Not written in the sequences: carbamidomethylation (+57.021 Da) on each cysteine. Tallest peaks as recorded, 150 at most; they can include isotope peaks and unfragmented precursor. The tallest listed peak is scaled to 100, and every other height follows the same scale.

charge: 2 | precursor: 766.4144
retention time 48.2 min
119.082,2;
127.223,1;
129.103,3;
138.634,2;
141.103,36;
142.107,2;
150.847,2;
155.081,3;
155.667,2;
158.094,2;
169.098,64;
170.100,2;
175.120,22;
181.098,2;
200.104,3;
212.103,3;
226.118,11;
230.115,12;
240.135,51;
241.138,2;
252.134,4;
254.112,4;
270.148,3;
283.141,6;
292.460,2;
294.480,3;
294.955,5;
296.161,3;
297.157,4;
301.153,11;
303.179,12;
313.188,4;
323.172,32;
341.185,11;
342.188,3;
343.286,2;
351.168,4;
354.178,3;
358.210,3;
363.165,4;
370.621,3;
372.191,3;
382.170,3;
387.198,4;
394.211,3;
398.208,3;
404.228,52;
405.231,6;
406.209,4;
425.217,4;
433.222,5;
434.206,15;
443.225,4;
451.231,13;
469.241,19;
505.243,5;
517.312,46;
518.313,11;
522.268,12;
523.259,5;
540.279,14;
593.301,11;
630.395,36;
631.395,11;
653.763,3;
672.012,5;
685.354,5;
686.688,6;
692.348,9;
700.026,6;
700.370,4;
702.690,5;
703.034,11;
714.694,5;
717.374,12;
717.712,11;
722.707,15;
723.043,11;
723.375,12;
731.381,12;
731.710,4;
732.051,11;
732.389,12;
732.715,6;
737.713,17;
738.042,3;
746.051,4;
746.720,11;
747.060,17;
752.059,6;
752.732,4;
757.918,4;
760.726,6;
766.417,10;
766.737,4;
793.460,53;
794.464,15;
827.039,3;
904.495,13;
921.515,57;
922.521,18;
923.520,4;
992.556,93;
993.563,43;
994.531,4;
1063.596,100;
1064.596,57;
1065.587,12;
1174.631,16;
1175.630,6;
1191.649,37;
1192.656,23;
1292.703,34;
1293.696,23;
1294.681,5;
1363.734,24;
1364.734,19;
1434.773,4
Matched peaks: 175.120 = y1+, 303.179 = y2+, 404.228 = y3+, 517.312 = y4+, 630.395 = y5+, 793.460 = y6+, 921.515 = y7+, 992.556 = y8+, 1063.596 = y9+, 1191.649 = y10+, 1292.703 = y11+, 1363.734 = y12+, 1434.773 = y13+, 169.098 = b2+, 240.135 = b3+, 341.185 = b4+, 469.241 = b5+, 540.279 = b6+, 158.094 = y1-NH3+, 387.198 = y3-NH3+, 904.495 = y7-NH3+, 1174.631 = y10-NH3+, 323.172 = b4-H2O+, 451.231 = b5-H2O+, 522.268 = b6-H2O+, 523.259 = b6-NH3+, 593.301 = b7-H2O+, 141.103 = a2+, 313.188 = a4+, 766.417 = precursor++, 200.104 = int. QA, 212.103 = int. TQ-H2O, 230.115 = int. TQ, 283.141 = int. ATQ-H2O, 301.153 = int. ATQ, 363.165 = int. AQY, 372.191 = int. AATQ, 434.206 = int. AAQY, 142.107 = a2+ isotope, 170.100 = b2+ isotope, 241.138 = b3+ isotope, 342.188 = b4+ isotope, 405.231 = y3+ isotope, 518.313 = y4+ isotope, 631.395 = y5+ isotope, 794.464 = y6+ isotope, 922.521 = y7+ isotope, 923.520 = y7+ 2nd isotope, 993.563 = y8+ isotope, 1064.596 = y9+ isotope, 1175.630 = y10-NH3+ isotope, 1192.656 = y10+ isotope, 1293.696 = y11+ isotope, 1364.734 = y12+ isotope
Proposed sequence: PAATQAAQYLITQR - high, 99%
Modified residues: none | Calculated mass: 1530.8154 Da | Error: -0.8 ppm | Matched intensity: 76% | Source protein: RNA-binding protein Nova-1 (NOVA1, P51513) | Taxon: Homo sapiens | Residues whose order the peaks leave open: none

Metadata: Taxonomy: Homo sapiens. The experiment used HCD for fragmentation.